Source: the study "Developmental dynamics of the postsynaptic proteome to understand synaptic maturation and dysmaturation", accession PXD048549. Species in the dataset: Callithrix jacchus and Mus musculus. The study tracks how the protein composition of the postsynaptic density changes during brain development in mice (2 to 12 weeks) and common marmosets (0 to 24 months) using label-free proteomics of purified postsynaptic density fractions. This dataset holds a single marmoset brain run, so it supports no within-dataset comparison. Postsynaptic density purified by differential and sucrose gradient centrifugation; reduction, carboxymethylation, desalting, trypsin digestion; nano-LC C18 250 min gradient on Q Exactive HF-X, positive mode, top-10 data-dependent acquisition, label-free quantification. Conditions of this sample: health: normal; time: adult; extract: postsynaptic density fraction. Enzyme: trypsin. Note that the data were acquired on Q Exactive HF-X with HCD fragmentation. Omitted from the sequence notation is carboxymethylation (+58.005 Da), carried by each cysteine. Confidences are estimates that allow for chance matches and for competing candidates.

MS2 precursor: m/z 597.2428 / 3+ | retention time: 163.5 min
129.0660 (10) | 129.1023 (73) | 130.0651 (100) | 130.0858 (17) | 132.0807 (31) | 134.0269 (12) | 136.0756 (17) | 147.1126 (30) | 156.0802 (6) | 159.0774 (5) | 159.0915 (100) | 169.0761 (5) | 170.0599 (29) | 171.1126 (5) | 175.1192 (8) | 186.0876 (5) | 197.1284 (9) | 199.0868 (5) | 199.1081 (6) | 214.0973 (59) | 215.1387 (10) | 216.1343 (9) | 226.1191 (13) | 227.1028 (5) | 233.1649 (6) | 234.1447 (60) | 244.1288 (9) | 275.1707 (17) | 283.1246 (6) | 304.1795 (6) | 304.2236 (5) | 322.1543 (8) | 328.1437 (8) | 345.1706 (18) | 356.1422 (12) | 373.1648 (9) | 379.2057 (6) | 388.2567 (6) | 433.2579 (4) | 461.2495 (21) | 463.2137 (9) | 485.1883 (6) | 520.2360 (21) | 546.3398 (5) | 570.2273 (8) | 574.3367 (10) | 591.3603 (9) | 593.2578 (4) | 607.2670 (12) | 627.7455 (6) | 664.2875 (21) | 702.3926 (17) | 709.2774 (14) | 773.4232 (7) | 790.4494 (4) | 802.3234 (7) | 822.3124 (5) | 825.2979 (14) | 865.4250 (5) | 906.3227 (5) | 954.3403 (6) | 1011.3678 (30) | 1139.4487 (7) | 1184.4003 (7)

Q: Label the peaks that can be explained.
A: 129.1023: y1-H2O, 130.0858: y1-NH3, 136.0756: Y immonium, 147.1126: y1, 159.0915: W immonium, 216.1343: y2-H2O, 234.1447: y2, 244.1288: int DK, 345.1706: a2, 373.1648: b2, 463.2137: y5, 520.2360: y6, 570.2273: y12++, 607.2670: y7, 627.7455: y13++, 664.2875: y8, 709.2774: y14++, 802.3234: y15++, 822.3124: b15++, 825.2979: y9, 954.3403: y10, 1011.3678: y11, 1139.4487: y12

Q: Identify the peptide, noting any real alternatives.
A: WWYDKGECGSGGGDSK
Conf.: very high

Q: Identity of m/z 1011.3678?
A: That peak, m/z 1011.3678, is y11: the last 11 residues (GECGSGGGDSK), charge 1+.